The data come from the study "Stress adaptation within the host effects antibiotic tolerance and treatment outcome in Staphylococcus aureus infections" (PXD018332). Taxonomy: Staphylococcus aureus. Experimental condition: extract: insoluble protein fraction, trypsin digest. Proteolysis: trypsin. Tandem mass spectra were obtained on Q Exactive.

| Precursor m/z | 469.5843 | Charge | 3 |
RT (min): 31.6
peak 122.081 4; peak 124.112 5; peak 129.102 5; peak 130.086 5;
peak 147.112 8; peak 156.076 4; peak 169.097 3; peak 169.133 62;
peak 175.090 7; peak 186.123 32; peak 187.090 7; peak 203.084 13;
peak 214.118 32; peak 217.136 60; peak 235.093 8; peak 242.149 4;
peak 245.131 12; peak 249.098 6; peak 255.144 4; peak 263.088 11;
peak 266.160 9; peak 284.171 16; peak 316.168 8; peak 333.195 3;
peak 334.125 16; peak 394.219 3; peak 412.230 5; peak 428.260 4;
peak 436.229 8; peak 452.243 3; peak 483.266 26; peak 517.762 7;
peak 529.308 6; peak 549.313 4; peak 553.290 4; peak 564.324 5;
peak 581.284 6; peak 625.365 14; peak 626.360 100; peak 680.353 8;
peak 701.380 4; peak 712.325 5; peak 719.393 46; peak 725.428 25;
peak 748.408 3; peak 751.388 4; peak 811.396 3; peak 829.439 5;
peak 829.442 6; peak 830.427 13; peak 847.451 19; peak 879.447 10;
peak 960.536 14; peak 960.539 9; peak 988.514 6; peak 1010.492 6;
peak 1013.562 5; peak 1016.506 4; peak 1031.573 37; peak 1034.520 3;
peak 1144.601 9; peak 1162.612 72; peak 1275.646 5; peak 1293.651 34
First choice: IMMALQHVAQHK 99%
Chemical formula: C61H103N19O15S2; Calculated monoisotopic mass: 1405.7322 Da; Explained intensity: 51%; Measured neutral mass: 1405.731 Da
Peak annotations: 147.11: y1, 284.17: y2, 412.23: y3, 483.27: y4, 719.39: y6, 847.45: y7, 960.54: y8, 1031.57: y9, 1162.61: y10, 1293.65: y11, 245.13: b2, 129.10: y1-H2O, 130.09: y1-NH3, 266.16: y2-H2O, 394.22: y3-H2O, 830.43: y7-NH3, 553.29: b10-H2O²⁺, 217.14: a2, 175.09: internal MA-CO, 203.08: internal MA, 235.09: internal MM-CO, 242.15: internal LQ, 263.09: internal MM, 316.17: internal MAL, 334.13: internal MMA, 436.23: internal QHVA
Likely interfering peptide: NVVPTGVPR/2 at m/z 469.77, with 214.12: b2, 428.26: y4, 529.31: y5, 626.36: y6, 725.43: y7